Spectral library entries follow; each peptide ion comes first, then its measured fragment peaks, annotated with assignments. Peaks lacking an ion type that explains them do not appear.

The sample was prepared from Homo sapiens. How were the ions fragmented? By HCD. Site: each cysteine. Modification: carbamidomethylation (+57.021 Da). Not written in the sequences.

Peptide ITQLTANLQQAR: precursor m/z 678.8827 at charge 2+
BEGIN PEAKS
901.484;1.000 [y8]
800.436;0.524 [y7]
1014.568;0.516 [y9]
325.187;0.378 [b3-H2O]
729.400;0.350 [y6]
343.197;0.248 [b3]
562.813;0.231 [y10-H2O(2+)]
502.273;0.197 [y4]
1142.630;0.194 [y10]
230.113;0.159 [internal-TQ]
615.357;0.155 [y5]
197.128;0.133 [b2-H2O]
374.214;0.122 [y3]
214.155;0.102 [internal-QL-CO]
187.144;0.096 [a2]
215.139;0.092 [b2]
246.156;0.086 [y2]
175.119;0.085 [y1]
242.150;0.063 [internal-QL]
456.282;0.060 [b4]
1125.599;0.049 [y10-NH3]
884.463;0.047 [y8-NH3]
997.545;0.044 [y9-NH3]
613.338;0.039 [y11-H2O(2+)]
996.563;0.038 [y9-H2O]
669.880;0.037 [precursor-H2O(2+)]
712.372;0.028 [y6-NH3]
613.832;0.027 [y11-NH3(2+)]
539.319;0.026 [b5-H2O]
444.243;0.025 [internal-TQLT]
428.285;0.025 [a4]
557.326;0.025 [b5]
212.102;0.024 [internal-TQ-H2O]
1124.622;0.024 [y10-H2O]
1243.671;0.024 [y11]
326.170;0.024 [b3-NH3]
783.409;0.022 [y7-NH3]
610.353;0.020 [b6-H2O]
485.249;0.018 [y4-NH3]
883.476;0.017 [y8-H2O]
438.272;0.017 [b4-H2O]
855.491;0.017 [b8]
725.378;0.015 [b7-NH3]
357.186;0.010 [y3-NH3]
END PEAKS
Match confidence: very strong

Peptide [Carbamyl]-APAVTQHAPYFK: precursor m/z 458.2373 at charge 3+
BEGIN PEAKS
420.223;1.000 [y11(3+)]
120.081;0.917 [immonium F]
129.102;0.586 [y1-H2O]
554.295;0.578 [y4]
581.304;0.508 [y10(2+)]
169.097;0.403 [internal-PA]
110.071;0.365 [immonium H]
545.786;0.361 [y9(2+)]
147.112;0.347 [y1]
141.102;0.316 [internal-PA-CO]
496.252;0.290 [y8(2+)]
294.180;0.270 [y2]
625.333;0.258 [y5]
629.832;0.217 [y11(2+)]
130.086;0.184 [y1-NH3]
762.391;0.173 [y6]
115.050;0.156 [b1]
497.270;0.131 [internal-PAVTQ]
991.498;0.123 [y8]
381.699;0.123 [y6(2+)]
268.165;0.113 [internal-PAV]
143.118;0.106 [internal-AV-CO]
136.075;0.104 [immonium Y]
261.122;0.083 [internal-PY]
171.112;0.072 [internal-AV]
101.071;0.072 [immonium Q]
201.122;0.069 [internal-VT]
230.113;0.066 [internal-TQ]
408.188;0.065 [internal-PYF]
437.215;0.064 [y7-NH3(2+)]
233.128;0.062 [internal-PY-CO]
173.128;0.058 [internal-VT-CO]
212.104;0.056 [b2]
END PEAKS
Match confidence: very strong

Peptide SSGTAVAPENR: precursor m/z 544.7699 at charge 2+
BEGIN PEAKS
586.295;1.000 [y5]
685.363;0.786 [y6]
515.257;0.778 [y4]
289.162;0.400 [y2]
756.400;0.367 [y7]
386.167;0.198 [b5-H2O]
212.103;0.134 [internal-GTA-H2O]
175.071;0.126 [b2]
498.230;0.114 [y4-NH3]
214.082;0.112 [b3-H2O]
315.131;0.106 [b4-H2O]
272.136;0.102 [y2-NH3]
228.098;0.098 [internal-SGT-H2O]
341.145;0.083 [internal-PEN]
175.119;0.081 [y1]
147.076;0.075 [a2]
569.269;0.071 [y5-NH3]
914.473;0.071 [y9]
485.235;0.064 [b6-H2O]
157.062;0.060 [b2-H2O]
159.077;0.060 [internal-GT]
404.179;0.049 [b5]
568.285;0.049 [y5-H2O]
323.136;0.049 [internal-PEN-H2O]
173.093;0.043 [internal-TA]
333.141;0.038 [b4]
141.066;0.035 [internal-GT-H2O]
857.448;0.034 [y8]
158.092;0.034 [y1-NH3]
227.102;0.030 [internal-PE]
171.113;0.021 [internal-AV]
246.108;0.021 [internal-SGT]
143.118;0.021 [internal-AV-CO]
503.247;0.020 [b6]
230.113;0.019 [internal-GTA]
556.275;0.018 [b7-H2O]
668.337;0.018 [y6-NH3]
END PEAKS
Match confidence: very strong